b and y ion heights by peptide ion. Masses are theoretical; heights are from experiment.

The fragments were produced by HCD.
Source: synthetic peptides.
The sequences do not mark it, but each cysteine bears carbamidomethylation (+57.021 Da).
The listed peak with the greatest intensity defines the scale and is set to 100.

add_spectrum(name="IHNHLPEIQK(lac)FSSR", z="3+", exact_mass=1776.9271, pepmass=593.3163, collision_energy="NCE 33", MZ=np.array([175.119,251.150,262.151,349.183,365.193,421.219,469.259,496.251,502.252,615.336,696.367,841.432,937.510,1163.605]), height=np.array([100.00,64.16,13.85,21.69,31.71,19.86,72.17,56.05,31.88,36.23,45.58,12.70,13.60,19.84]), label=["y1","b2","y2","y3","b3","b7++","y7++","y4","b4","b5","y5","b7","y7","y9"])

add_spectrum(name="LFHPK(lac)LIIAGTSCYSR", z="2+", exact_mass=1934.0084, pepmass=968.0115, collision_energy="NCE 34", MZ=np.array([175.119,261.160,262.151,398.219,695.388,808.472]), height=np.array([35.60,8.32,6.43,100.00,8.67,11.80]), label=["y1","b2","y2","b3","b5","b6"])

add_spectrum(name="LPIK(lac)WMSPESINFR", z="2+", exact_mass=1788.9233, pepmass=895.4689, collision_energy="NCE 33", MZ=np.array([175.119,211.144,322.187,324.228,436.230,524.344,636.346,710.424,733.858,765.389,838.927,841.464,862.442,949.474,1080.514,1266.594,1466.710,1579.794]), height=np.array([14.39,34.99,3.16,9.23,5.62,21.72,9.53,8.70,3.24,3.14,6.35,2.82,48.39,56.20,70.61,100.00,39.58,13.71]), label=["y1","b2","y2","b3","y3","b4","y5","b5","y11++","y6","y13++","b6","y7","y8","y9","y10","y11","y12"])

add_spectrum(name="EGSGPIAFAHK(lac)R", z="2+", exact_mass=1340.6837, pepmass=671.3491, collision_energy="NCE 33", MZ=np.array([175.119,187.071,331.125,375.235,401.222,428.178,506.290,512.294,534.801,541.262,578.317,583.331,606.828,730.399,801.437,914.521,1011.573,1068.595]), height=np.array([25.32,4.62,4.36,12.24,6.08,2.51,21.35,29.17,15.41,3.34,6.91,40.36,3.86,78.17,100.00,20.07,28.93,10.13]), label=["y1","b2","b4","y2","y6++","b5","y8++","y3","y9++","b6","y10++","y4","y11++","y5","y6","y7","y8","y9"])

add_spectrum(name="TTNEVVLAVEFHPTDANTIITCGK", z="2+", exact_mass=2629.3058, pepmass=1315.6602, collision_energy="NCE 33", MZ=np.array([147.113,204.134,317.146,364.165,446.188,465.213,545.257,578.297,644.325,792.428,828.446,1290.636]), height=np.array([16.91,20.50,16.66,64.21,71.53,100.00,36.06,59.52,20.69,21.68,19.21,80.76]), label=["y1","y2","b3","y3","b4","y4","b5","y5","b6","y7","b8","y12"])

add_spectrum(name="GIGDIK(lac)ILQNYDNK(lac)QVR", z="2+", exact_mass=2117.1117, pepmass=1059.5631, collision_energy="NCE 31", MZ=np.array([171.113,175.119,228.134,274.187,343.161,402.246,456.245,602.362,618.802,656.361,675.344,716.405,769.445,831.432,882.529,994.495,1010.588,1108.538,1236.597,1349.681,1462.765,1662.881]), height=np.array([17.90,100.00,15.22,1.67,28.08,13.53,17.47,5.33,2.56,25.83,6.77,16.20,9.06,16.63,2.75,18.64,10.42,57.32,32.91,41.58,20.63,9.87]), label=["b2","y1","b3","y2","b4","y3","b5","y4","y9++","b6","y10++","y5","b7","y6","b8","y7","b9","y8","y9","y10","y11","y12"])

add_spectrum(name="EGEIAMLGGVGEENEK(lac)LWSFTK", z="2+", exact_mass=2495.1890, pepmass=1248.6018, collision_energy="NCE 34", MZ=np.array([147.113,187.071,248.160,316.114,395.229,429.198,482.261,500.235,631.276,668.340,781.424,957.471,981.540,1110.583,1224.626,1353.668,1539.733,1695.822,1752.844,1865.928]), height=np.array([21.55,52.54,27.91,86.77,28.27,9.61,68.55,39.11,25.49,100.00,55.18,8.37,24.02,8.68,15.32,16.48,48.95,17.92,55.71,16.27]), label=["y1","b2","y2","b3","y3","b4","y4","b5","b6","y5","y6","b10","y7","y8","y9","y10","y12","y14","y15","y16"])

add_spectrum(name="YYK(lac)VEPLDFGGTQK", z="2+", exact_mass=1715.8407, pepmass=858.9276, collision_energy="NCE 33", MZ=np.array([147.113,275.171,327.134,376.219,433.241,490.262,527.250,626.318,637.330,752.357,865.441,962.494,1091.537,1190.605,1390.721]), height=np.array([7.02,3.89,10.30,6.41,7.49,23.86,81.10,5.86,43.60,16.43,3.73,100.00,42.60,42.19,12.79]), label=["y1","y2","b2","y3","y4","y5","b3","b4","y6","y7","y8","y9","y10","y11","y12"])

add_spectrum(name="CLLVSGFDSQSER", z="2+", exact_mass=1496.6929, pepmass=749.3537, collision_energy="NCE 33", MZ=np.array([175.119,274.122,304.162,387.206,606.284,721.311,925.401,1012.433,1111.501,1224.585]), height=np.array([100.00,83.25,9.73,85.89,28.56,12.56,25.95,72.80,20.94,50.10]), label=["y1","b2","y2","b3","y5","y6","y8","y9","y10","y11"])

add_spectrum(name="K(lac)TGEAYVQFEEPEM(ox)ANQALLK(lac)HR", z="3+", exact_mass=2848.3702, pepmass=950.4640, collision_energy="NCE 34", MZ=np.array([175.119,302.171,312.178,512.294,559.272,625.378,722.336,738.462,748.388,809.499,950.965]), height=np.array([100.00,54.49,51.71,61.33,22.94,41.14,21.37,41.97,24.84,32.52,23.60]), label=["y1","b2","y2","y3","b5","y4","b6","y5","y12++","y6","y15++"])